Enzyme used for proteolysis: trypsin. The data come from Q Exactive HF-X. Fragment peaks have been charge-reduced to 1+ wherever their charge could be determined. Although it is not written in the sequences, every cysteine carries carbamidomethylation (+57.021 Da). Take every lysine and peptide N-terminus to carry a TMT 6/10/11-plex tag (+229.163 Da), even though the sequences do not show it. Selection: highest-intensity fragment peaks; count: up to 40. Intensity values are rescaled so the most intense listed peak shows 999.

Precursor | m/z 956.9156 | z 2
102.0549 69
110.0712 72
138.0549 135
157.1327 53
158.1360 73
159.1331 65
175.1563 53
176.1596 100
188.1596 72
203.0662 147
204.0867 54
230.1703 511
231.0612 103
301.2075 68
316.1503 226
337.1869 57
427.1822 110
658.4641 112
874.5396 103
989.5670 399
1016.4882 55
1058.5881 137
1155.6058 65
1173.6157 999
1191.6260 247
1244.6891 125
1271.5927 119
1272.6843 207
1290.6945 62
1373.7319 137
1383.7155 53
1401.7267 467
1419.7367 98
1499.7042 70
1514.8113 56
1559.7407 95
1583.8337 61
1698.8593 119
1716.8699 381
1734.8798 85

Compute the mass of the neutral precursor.
1911.817 Da; that is (m/z − 1.00728) times 2.

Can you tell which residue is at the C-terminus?
Aspartate, i.e. D.

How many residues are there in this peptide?
It contains 12 residues.

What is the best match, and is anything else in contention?
1) AKSEDS(+79.97)DVELS(+79.97)D - 0.99

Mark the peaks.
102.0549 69 E immonium
110.0712 72 unassigned
138.0549 135 unassigned
157.1327 53 unassigned
158.1360 73 unassigned
159.1331 65 unassigned
175.1563 53 unassigned
176.1596 100 unassigned
188.1596 72 unassigned
203.0662 147 y2-H3PO4+
204.0867 54 unassigned
230.1703 511 whole tag
231.0612 103 unassigned
301.2075 68 b1+
316.1503 226 y3-H3PO4+
337.1869 57 unassigned
427.1822 110 unassigned
658.4641 112 b2+
874.5396 103 b4+
989.5670 399 b5+
1016.4882 55 unassigned
1058.5881 137 b6-H3PO4+
1155.6058 65 unassigned
1173.6157 999 b7-H3PO4+
1191.6260 247 unassigned
1244.6891 125 unassigned
1271.5927 119 b7+
1272.6843 207 b8-H3PO4+
1290.6945 62 unassigned
1373.7319 137 unassigned
1383.7155 53 unassigned
1401.7267 467 b9-H3PO4+
1419.7367 98 unassigned
1499.7042 70 b9+
1514.8113 56 b10-H3PO4+
1559.7407 95 unassigned
1583.8337 61 unassigned
1698.8593 119 unassigned
1716.8699 381 unassigned
1734.8798 85 unassigned

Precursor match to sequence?
The computed m/z is 956.9151; the error is therefore +0.5 ppm.